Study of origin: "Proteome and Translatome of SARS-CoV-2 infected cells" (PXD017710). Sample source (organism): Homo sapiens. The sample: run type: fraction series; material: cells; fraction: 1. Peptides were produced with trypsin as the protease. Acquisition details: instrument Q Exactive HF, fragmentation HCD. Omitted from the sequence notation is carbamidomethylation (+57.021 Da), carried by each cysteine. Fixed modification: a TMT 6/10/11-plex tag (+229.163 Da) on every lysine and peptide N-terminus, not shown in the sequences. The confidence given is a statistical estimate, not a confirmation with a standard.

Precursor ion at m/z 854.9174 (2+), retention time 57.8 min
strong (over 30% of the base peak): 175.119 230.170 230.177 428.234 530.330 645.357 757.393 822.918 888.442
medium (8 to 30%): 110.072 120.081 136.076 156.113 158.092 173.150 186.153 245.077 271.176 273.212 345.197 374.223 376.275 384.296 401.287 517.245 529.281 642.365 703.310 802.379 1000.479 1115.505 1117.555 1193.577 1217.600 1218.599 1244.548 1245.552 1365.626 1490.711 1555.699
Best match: M[Oxidation]DTIDQDDELIR (confidence 99%)
Formula: C67[13C]4H118N17[15N]O28S | Calculated mass: 1707.8188 Da | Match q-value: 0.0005 | Protein: Ubiquitin carboxyl-terminal hydrolase 9X (USP9X, Q93008) | Precursor neutral mass: 1707.820 Da
Matched peaks: 158.092 y1-NH3 | 175.119 y1 | 230.170 tag ion | 271.176 y2-NH3 | 401.287 y3 | 428.234 b2-CH4SO | 529.281 b3-CH4SO | 530.330 y4 | 642.365 b4-CH4SO | 645.357 y5 | 757.393 b5-CH4SO | 822.918 parent-CH4SO(2+) | 888.442 y7 | 1000.479 b7-CH4SO | 1115.505 b8-CH4SO | 1217.600 y10 | 1218.599 y10 isotope | 1244.548 b9-CH4SO | 1245.552 b9-CH4SO isotope